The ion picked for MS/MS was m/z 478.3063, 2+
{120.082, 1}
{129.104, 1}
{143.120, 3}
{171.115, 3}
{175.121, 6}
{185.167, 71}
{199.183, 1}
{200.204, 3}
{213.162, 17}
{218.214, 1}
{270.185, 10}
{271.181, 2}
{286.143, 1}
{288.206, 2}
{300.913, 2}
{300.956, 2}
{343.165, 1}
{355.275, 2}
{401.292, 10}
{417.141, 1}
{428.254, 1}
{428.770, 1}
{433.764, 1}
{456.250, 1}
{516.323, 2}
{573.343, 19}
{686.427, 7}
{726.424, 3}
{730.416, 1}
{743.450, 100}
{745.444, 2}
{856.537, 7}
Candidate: VIGLGDILR (confidence 99%)
Modified residues: none
Chemical formula: C43H78N12O12
Calculated monoisotopic mass: 954.5862 Da
Precursor mass error: +12.4 ppm
Share of listed intensity explained: 93%
Organism: Leuconostoc gelidum
Neutral mass: 954.598 Da
Fragment assignments:
ion	m/z
y1	175.121
y2	288.206
y3	401.292
y4	516.323
y5	573.343
y6	686.427
y7	743.450
y8	856.537
y8(2+)	428.770
b2	213.162
b3	270.185
y2-NH3	271.181
y7-NH3	726.424
a2	185.167
internal IG-CO	143.120
internal IG	171.115
internal LGD	286.143
internal GLGD	343.165

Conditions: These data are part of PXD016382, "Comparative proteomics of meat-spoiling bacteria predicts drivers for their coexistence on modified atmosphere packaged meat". Digestion of the proteins employed trypsin. Mass spectrometer: Q Exactive HF-X. Fragmentation method: HCD.